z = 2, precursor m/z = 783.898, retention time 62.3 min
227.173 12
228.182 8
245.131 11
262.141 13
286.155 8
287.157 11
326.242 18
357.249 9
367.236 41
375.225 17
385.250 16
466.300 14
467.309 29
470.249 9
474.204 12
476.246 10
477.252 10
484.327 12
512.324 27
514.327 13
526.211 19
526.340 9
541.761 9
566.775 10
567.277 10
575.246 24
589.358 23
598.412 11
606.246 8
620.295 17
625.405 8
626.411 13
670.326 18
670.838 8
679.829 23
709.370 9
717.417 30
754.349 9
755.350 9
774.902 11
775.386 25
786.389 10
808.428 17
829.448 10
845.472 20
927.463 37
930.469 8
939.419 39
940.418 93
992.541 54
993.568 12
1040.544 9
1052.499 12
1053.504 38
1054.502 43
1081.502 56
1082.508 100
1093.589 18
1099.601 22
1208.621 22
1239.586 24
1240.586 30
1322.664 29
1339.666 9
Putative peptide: MLNDTFQQTILDK
Confidence: very high, 99%
Other contenders: none
PTMs: none; Calculated mass: 1565.7759 Da; Matched intensity: 24%; Backbone bonds with an ion: 9 of 12; Residues the ladder does not order: M1-L2, T9-I10, D12-K13
Explained peaks: 262.14 -> y2, 375.23 -> y3, 589.36 -> y5, 717.42 -> y6, 845.47 -> y7, 992.54 -> y8, 1093.59 -> y9, 1208.62 -> y10, 1322.66 -> y11, 245.13 -> b2, 474.20 -> b4, 575.25 -> b5, 709.37 -> y12-H2O 2+, 774.90 -> precursor-H2O 2+, 775.39 -> precursor-NH3 2+

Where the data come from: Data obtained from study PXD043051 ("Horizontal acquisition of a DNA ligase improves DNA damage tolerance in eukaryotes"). Species: Adineta vaga. The protease here was trypsin. Mass spectrometer used: timsTOF Pro.